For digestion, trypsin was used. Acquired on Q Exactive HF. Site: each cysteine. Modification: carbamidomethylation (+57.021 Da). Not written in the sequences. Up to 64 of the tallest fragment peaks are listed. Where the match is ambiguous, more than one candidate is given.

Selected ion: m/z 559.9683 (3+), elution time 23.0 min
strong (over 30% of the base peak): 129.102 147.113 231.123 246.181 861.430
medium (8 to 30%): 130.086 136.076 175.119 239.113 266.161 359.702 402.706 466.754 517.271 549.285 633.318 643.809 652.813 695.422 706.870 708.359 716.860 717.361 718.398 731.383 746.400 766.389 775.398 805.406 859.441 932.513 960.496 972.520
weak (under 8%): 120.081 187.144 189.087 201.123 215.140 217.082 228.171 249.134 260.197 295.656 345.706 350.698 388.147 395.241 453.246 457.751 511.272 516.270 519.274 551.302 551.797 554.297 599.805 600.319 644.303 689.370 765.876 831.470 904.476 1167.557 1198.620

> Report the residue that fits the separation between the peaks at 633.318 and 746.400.
The difference is 113.082, which corresponds to leucine or isoleucine (L/I), residue mass 113.084.

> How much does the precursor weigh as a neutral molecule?
The neutral mass is 1676.883 Da, from (m/z − 1.00728) × 3.

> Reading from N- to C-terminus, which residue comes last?
Lysine (K)

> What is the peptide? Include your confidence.
KHTLTHVDINTGDVK
How sure: near certain

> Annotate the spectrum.
147.113,y1
246.181,y2
519.274,y5
633.318,y6
746.400,y7
861.430,y8
960.496,y9
549.285,y10^2
599.805,y11^2
706.870,y13^2
775.398,y14^2
517.271,y14^3
266.161,b2
718.398,b6
359.702,b6^2
466.754,b8^2
716.860,b13^2
766.389,b14^2
129.102,y1-H2O
130.086,y1-NH3
228.171,y2-H2O
249.134,b2-NH3
350.698,b6-H2O^2
554.297,p-NH3^3
187.144,TL-CO internal
215.140,TL internal
239.113,HT internal
388.147,NTGD internal
453.246,HTLT internal
717.361,b13^2 13C